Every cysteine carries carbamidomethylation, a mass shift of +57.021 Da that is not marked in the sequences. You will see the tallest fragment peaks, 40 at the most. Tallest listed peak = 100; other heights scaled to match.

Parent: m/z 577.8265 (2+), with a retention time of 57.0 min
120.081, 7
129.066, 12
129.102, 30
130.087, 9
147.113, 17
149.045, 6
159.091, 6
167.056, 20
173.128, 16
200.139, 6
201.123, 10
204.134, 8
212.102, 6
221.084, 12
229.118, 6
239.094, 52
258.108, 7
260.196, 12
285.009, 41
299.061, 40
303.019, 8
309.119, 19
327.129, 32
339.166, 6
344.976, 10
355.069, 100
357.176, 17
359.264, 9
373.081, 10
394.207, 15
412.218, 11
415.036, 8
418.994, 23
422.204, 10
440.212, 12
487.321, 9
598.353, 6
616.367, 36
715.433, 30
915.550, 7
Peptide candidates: {"(pyro)-QQSLVEQVLK": 0.99}
Molecular formula: C51H87N13O17; Calculated monoisotopic mass: 1153.6343 Da; Precursor error: +3.6 ppm; Matched intensity: 40%; Backbone bonds with an ion: 8 of 9; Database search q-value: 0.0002; Order taken from the database: Q1-Q2
Annotated peaks:
129.102: y1-H2O
130.087: y1-NH3
147.113: y1
212.102: a2
260.196: y2
309.119: b3-H2O
327.129: b3
339.166: internal VEQ-H2O
357.176: internal VEQ
359.264: y3
412.218: a4
422.204: b4-H2O
440.212: b4
487.321: y4
598.353: y5-H2O
616.367: y5
715.433: y6
915.550: y8

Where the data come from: The proteins underwent trypsin digestion. For these measurements the instrument was Q Exactive and fragmentation was done by HCD.